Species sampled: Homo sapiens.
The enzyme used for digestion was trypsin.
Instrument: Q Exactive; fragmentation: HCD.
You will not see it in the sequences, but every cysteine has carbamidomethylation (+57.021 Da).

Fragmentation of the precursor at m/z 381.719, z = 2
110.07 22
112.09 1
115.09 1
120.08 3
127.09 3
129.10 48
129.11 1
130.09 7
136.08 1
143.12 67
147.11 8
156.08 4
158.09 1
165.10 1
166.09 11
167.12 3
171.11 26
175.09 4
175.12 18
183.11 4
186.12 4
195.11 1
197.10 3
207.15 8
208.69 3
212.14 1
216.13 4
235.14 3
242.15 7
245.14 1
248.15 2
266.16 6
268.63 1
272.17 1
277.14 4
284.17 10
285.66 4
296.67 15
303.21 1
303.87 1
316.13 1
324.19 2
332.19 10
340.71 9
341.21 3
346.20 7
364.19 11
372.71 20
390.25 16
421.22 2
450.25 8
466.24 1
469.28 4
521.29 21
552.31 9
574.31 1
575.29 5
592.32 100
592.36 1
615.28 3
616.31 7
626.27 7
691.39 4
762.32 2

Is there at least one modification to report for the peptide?
No, none to report.

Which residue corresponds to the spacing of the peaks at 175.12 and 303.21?
Gap of 128.09 observed, consistent with residue mass 128.09 for lysine (K).

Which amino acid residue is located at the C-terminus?
R, arginine.

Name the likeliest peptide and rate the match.
#1 AVAMSKR, firm

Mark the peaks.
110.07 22 n/a
112.09 1 R-NH3 immonium
115.09 1 n/a
120.08 3 n/a
127.09 3 n/a
129.10 48 n/a
129.11 1 n/a
130.09 7 n/a
136.08 1 n/a
143.12 67 a2
147.11 8 n/a
156.08 4 n/a
158.09 1 y1-NH3
165.10 1 n/a
166.09 11 n/a
167.12 3 n/a
171.11 26 b2
175.09 4 n/a
175.12 18 y1
183.11 4 n/a
186.12 4 n/a
195.11 1 n/a
197.10 3 n/a
207.15 8 n/a
208.69 3 n/a
212.14 1 n/a
216.13 4 internal SK
235.14 3 n/a
242.15 7 b3
245.14 1 n/a
248.15 2 n/a
266.16 6 n/a
268.63 1 n/a
272.17 1 n/a
277.14 4 n/a
284.17 10 n/a
285.66 4 b6-H2O(2+)
296.67 15 y5(2+)
303.21 1 y2
303.87 1 n/a
316.13 1 n/a
324.19 2 n/a
332.19 10 n/a
340.71 9 n/a
341.21 3 n/a
346.20 7 y6(2+)
364.19 11 n/a
372.71 20 n/a
390.25 16 y3
421.22 2 n/a
450.25 8 n/a
466.24 1 n/a
469.28 4 n/a
521.29 21 y4
552.31 9 n/a
574.31 1 y5-H2O
575.29 5 y5-NH3
592.32 100 y5
592.36 1 n/a
615.28 3 n/a
616.31 7 n/a
626.27 7 n/a
691.39 4 y6
762.32 2 n/a

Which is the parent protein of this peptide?
RNA-binding protein 14 (RBM14, Q96PK6), residues 595 to 601.

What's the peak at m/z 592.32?
Peak at m/z 592.32, assigned y5: the last 5 residues (AMSKR), charge 1+.

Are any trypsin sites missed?
1 altogether: after K6.